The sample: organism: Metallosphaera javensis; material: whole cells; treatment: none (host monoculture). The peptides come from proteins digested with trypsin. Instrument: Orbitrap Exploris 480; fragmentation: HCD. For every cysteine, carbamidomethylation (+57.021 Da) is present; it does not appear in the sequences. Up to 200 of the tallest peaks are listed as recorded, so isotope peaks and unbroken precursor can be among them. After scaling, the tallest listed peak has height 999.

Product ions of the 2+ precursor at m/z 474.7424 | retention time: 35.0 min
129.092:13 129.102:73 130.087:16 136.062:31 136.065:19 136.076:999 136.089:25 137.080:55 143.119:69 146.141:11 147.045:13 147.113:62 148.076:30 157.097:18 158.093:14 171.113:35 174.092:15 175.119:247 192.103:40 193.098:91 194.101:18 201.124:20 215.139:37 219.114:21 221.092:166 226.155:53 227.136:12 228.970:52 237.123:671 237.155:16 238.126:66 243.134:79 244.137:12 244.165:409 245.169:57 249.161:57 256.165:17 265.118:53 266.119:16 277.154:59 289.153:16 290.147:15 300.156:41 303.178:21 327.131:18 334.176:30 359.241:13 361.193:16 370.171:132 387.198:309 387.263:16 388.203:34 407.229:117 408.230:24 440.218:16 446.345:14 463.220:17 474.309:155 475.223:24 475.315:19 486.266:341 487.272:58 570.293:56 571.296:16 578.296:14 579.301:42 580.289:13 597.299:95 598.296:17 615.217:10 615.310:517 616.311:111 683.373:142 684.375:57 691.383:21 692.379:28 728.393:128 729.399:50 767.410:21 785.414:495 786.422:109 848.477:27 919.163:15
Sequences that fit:
- YGIEVPDR [0.99]
Modifications: none | Elemental formula: C42H65N11O14 | Matched intensity: 60% | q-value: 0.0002 | Observed mass: 947.470 Da | Residues whose order the peaks leave open: none
Assignments: Y immonium 136.08 | Y immonium isotope 137.08 | GI-CO internal 143.12 | y1-NH3 158.09 | GI internal 171.11 | y1 175.12 | a2 193.10 | a2 isotope 194.10 | IE-CO internal 215.14 | b2 221.09 | IE internal 243.13 | IE internal isotope 244.14 | y2 290.15 | GIE internal 300.16 | b3 334.18 | y3-NH3 370.17 | y3 387.20 | y3 isotope 388.20 | b4 463.22 | y4 486.27 | y4 isotope 487.27 | y5-H2O 597.30 | y5 615.31 | y5 isotope 616.31 | y6 728.39 | y6 isotope 729.40 | y7-H2O 767.41 | y7 785.41 | y7 isotope 786.42